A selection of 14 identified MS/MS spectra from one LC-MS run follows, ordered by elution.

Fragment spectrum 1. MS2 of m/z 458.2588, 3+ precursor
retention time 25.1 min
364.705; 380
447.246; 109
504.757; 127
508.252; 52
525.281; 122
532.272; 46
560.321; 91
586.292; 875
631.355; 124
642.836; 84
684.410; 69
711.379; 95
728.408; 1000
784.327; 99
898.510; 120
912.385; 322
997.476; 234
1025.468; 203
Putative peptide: FVDIGIPANNKGK, fairly confident
Elemental formula: C62H101N17O18
Theoretical neutral mass: 1371.7510 Da
Share of listed intensity explained: 48%
Annotation:
364.705: y7²⁺
525.281: internal PANNK
532.272: b5
560.321: y5
631.355: y6
711.379: y7-NH3
728.408: y7
898.510: y9

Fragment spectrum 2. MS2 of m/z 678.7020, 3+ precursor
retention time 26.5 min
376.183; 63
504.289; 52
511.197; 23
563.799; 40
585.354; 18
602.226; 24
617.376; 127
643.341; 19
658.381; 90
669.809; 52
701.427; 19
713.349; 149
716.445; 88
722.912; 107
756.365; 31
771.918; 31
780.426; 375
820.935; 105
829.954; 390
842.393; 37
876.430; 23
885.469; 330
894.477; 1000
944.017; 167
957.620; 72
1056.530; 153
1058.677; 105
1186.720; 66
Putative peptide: FVEVDEEQTKLVLSNRK, confident
Elemental formula: C89H148N24O30
Theoretical neutral mass: 2033.0793 Da
Share of listed intensity explained: 82%
Annotation:
376.183: b3
504.289: y4
585.354: y10-NH3²⁺
617.376: y5
658.381: y11²⁺
716.445: y6
722.912: y12²⁺
771.918: y13-NH3²⁺
780.426: y13²⁺
829.954: y14²⁺
885.469: y15-H2O²⁺
894.477: y15²⁺
944.017: y16²⁺
957.620: y8
1058.677: y9
1186.720: y10

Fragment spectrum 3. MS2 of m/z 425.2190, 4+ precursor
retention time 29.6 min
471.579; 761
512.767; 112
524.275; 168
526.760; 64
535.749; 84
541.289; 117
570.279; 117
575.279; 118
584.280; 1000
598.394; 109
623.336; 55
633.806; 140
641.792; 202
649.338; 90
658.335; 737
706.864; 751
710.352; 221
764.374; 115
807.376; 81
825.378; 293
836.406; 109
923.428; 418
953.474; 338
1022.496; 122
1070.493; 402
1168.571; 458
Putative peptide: AVDPFSKKDWYDVK, confident
Elemental formula: C80H116N18O23
Theoretical neutral mass: 1696.8461 Da
Share of listed intensity explained: 51%
Annotation:
471.579: y11³⁺
524.275: y4
541.289: y8²⁺
649.338: y10-H2O²⁺
658.335: y10²⁺
706.864: y11²⁺
710.352: y5
764.374: y12²⁺
807.376: y6-H2O
825.378: y6
953.474: y7

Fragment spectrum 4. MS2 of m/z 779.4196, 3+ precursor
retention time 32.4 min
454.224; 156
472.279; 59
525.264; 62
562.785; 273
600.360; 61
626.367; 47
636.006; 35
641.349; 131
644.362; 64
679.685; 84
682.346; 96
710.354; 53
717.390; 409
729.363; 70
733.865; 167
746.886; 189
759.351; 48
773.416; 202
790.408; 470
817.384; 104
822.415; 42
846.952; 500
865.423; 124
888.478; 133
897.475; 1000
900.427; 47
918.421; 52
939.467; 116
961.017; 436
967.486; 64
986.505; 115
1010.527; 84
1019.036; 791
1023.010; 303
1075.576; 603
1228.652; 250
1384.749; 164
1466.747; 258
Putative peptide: SVLDKTIINLDDRTQVAYGSK, fairly confident
Elemental formula: C101H170N28O35
Theoretical neutral mass: 2335.2383 Da
Share of listed intensity explained: 63%
Annotation:
454.224: y4
525.264: y5
562.785: y10²⁺
644.362: b6
717.390: y19³⁺
733.865: y13²⁺
773.416: prec-H2O³⁺
790.408: y14²⁺
846.952: y15²⁺
888.478: y16-H2O²⁺
897.475: y16²⁺
1010.527: y18-NH3²⁺
1019.036: y18²⁺
1075.576: y19²⁺

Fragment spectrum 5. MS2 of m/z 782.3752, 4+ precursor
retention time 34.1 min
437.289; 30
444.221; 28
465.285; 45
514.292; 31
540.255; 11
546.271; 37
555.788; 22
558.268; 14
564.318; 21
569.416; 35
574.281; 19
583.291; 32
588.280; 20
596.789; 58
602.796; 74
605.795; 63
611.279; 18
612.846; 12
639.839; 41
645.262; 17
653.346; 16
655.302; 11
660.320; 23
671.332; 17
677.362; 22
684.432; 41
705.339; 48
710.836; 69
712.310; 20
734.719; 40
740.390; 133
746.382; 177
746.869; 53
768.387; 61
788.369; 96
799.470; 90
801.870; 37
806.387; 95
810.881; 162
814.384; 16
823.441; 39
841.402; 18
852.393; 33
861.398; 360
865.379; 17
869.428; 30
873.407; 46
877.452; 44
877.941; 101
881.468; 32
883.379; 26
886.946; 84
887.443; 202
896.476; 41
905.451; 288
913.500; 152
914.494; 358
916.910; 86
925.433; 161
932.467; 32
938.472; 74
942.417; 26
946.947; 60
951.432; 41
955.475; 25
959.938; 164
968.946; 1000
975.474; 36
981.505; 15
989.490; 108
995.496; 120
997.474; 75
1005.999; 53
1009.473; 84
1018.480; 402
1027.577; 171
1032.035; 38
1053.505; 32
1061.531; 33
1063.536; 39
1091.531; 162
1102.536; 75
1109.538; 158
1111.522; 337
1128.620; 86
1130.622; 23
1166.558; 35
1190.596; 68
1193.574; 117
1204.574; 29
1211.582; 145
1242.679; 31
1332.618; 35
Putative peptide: HLYSGFTVWVSQTEATDEESAKEEARR, fairly confident
Elemental formula: C135H204N38O48
Theoretical neutral mass: 3125.4690 Da
Share of listed intensity explained: 55%
Annotation:
444.221: b8-H2O²⁺
540.255: b5-H2O
546.271: b9²⁺
558.268: b5
602.796: y10²⁺
660.320: y11²⁺
705.339: b6
710.836: y12²⁺
788.369: b7-H2O
801.870: y14-H2O²⁺
806.387: b7
810.881: y14²⁺
852.393: y15-H2O²⁺
861.398: y15²⁺
877.452: a8
887.443: b8-H2O
905.451: b8
916.910: y16-NH3²⁺
925.433: y16²⁺
959.938: y17-H2O²⁺
968.946: y17²⁺
1009.473: y18-H2O²⁺
1018.480: y18²⁺
1063.536: a9
1091.531: b9
1102.536: y19-H2O²⁺
1111.522: y19²⁺
1190.596: b10
1204.574: y10
1211.582: y21²⁺

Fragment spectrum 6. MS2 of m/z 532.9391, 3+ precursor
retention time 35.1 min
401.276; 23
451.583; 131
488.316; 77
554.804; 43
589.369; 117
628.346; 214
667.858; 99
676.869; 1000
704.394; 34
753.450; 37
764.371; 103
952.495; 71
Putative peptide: DEPFRFTDTSLIR, confident
Elemental formula: C71H109N19O23
Theoretical neutral mass: 1595.7944 Da
Share of listed intensity explained: 97%
Annotation:
451.583: y11³⁺
488.316: y4
554.804: y9²⁺
589.369: y5
628.346: y10²⁺
667.858: y11-H2O²⁺
676.869: y11²⁺
704.394: y6
764.371: internal PFRFTD
952.495: y8

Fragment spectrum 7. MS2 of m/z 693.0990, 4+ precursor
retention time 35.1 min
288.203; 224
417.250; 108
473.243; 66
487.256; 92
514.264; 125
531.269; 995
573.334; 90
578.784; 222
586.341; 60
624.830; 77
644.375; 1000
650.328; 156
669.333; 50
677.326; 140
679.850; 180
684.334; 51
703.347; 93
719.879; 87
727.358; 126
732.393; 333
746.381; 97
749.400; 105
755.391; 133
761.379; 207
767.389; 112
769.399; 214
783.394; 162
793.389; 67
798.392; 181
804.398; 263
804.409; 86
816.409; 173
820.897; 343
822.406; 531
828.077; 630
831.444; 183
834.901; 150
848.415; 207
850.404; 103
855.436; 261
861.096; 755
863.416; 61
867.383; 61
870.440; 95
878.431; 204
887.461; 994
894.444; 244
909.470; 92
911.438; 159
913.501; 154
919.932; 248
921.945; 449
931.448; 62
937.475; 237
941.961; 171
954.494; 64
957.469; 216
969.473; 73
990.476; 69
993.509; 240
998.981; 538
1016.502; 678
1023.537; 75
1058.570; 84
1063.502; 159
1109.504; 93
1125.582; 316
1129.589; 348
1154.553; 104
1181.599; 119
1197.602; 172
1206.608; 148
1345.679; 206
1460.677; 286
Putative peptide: STVAASTRYPFKDSEIENELNELR, confident
Elemental formula: C119H189N33O43
Theoretical neutral mass: 2768.3617 Da
Share of listed intensity explained: 47%
Annotation:
288.203: y2
417.250: y3
514.264: y4-NH3
644.375: y5
755.391: y6-H2O
804.398: y20³⁺
820.897: b15²⁺
828.077: b22³⁺
861.096: y22³⁺
870.440: y7-NH3
887.461: y7
937.475: b9
941.961: b17²⁺
990.476: b18-NH3²⁺
998.981: b18²⁺
1016.502: y8
1063.502: b19²⁺
1129.589: y9
1181.599: b11
1197.602: y20-NH3²⁺
1345.679: y11
1460.677: y12

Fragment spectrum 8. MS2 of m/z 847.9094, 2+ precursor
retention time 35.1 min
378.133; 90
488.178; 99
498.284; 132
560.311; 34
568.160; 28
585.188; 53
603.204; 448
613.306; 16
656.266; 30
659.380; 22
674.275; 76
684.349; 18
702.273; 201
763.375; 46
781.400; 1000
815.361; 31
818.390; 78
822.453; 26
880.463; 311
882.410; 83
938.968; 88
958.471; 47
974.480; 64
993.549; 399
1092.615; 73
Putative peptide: [-17.0265]-QNFDDVLVPADHVSR, confident
Elemental formula: C74H111N21O25
Theoretical neutral mass: 1693.8060 Da
Share of listed intensity explained: 84%
Annotation:
378.133: internal FDD
488.178: b4
498.284: y4
585.188: b5-H2O
603.204: b5
613.306: y5
674.275: a6
684.349: y6
702.273: b6
781.400: y7
815.361: b7
880.463: y8
993.549: y9
1092.615: y10

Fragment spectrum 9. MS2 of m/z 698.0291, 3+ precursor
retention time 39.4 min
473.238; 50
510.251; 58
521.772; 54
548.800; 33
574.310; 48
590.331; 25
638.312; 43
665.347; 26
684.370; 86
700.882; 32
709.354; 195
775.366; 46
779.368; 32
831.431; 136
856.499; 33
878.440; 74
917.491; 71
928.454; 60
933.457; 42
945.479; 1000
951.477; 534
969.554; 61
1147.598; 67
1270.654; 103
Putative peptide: GILREDFNPVEIAQAYEK, confident
Elemental formula: C94H146N24O30
Theoretical neutral mass: 2091.0637 Da
Share of listed intensity explained: 85%
Annotation:
473.238: b8²⁺
510.251: y4
521.772: b9²⁺
574.310: y10²⁺
638.312: y5
684.370: b6
709.354: y6
831.431: b7
928.454: b8-NH3
933.457: y8-H2O
945.479: b8
951.477: y8
1147.598: y10
1270.654: b11

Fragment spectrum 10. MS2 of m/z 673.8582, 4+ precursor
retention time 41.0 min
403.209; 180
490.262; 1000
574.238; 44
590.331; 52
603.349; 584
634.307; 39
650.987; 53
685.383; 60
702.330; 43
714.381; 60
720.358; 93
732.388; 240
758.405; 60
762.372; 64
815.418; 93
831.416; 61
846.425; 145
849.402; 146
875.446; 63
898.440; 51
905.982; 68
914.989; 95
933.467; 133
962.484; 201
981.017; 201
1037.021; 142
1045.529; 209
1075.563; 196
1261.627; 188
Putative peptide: SIEDEKFLLADKVASLSNELSVER, fairly confident
Elemental formula: C117H194N30O42
Theoretical neutral mass: 2691.3967 Da
Share of listed intensity explained: 81%
Annotation:
490.262: y4
574.238: b5
603.349: y5
702.330: b6
714.381: y6-H2O
732.388: y6
815.418: b15-NH3²⁺
846.425: y7
849.402: b7
914.989: b17-H2O²⁺
933.467: y8
962.484: b8
981.017: b18²⁺
1037.021: b19-NH3²⁺
1045.529: b19²⁺
1075.563: b9
1261.627: b11

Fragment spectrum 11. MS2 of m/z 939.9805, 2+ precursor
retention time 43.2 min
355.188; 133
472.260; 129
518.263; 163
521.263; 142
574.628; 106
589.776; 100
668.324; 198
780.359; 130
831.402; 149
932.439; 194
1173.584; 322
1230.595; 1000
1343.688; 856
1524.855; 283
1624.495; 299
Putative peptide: ATYSLLGLQTYFTSGEK, fairly confident
Elemental formula: C86H131N19O28
Theoretical neutral mass: 1877.9411 Da
Share of listed intensity explained: 72%
Annotation:
518.263: b5-H2O
521.263: y5
668.324: y6
831.402: y7
932.439: y8
1173.584: y10
1230.595: y11
1343.688: y12

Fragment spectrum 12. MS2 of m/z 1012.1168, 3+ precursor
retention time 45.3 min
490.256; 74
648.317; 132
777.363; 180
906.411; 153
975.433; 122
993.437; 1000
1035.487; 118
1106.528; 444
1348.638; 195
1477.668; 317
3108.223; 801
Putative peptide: SGVYWSWNNASASFENQLSEEASDVEK, fairly confident
Elemental formula: C132H188N34O49
Theoretical neutral mass: 3033.3264 Da
Share of listed intensity explained: 74%
Annotation:
490.256: y4
648.317: y6
777.363: y7
906.411: y8
975.433: y9-H2O
993.437: y9
1106.528: y10
1348.638: y12
1477.668: y13

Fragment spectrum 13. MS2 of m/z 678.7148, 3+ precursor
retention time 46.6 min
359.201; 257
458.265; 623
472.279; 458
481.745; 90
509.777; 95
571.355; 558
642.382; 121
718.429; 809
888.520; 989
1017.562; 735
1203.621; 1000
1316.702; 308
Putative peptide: RLFFGGPLEEGLFLVSPR, fairly confident
Elemental formula: C97H148N24O24
Theoretical neutral mass: 2033.1098 Da
Share of listed intensity explained: 87%
Annotation:
359.201: y3
458.265: y4
571.355: y5
718.429: y6
888.520: b8
1017.562: b9
1203.621: b11
1316.702: b12

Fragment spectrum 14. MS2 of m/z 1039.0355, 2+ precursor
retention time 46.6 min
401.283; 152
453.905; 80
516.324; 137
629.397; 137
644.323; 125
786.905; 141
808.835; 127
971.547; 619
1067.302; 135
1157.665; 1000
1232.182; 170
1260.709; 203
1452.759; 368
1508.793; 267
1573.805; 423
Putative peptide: YIIDGPNM[+15.9949]SVNDIIDILR, fairly confident
Elemental formula: C91H149N23O30S
Theoretical neutral mass: 2076.0561 Da
Share of listed intensity explained: 57%
Annotation:
401.283: y3
516.324: y4
629.397: y5
644.323: y11-NH3²⁺
786.905: y14²⁺
971.547: y8
1157.665: y10

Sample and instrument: Source species: Arabidopsis thaliana. Strep-Tactin XT affinity purification, SDS-PAGE, 6 gel slices per lane, in-gel trypsin digestion, nanoLC C18 100 min gradient, Q Exactive data-dependent MS/MS. Sample conditions: material: rosette leaf, StrepTactin affinity eluate. Proteins were subjected to digestion with trypsin. Source instrument: Q Exactive.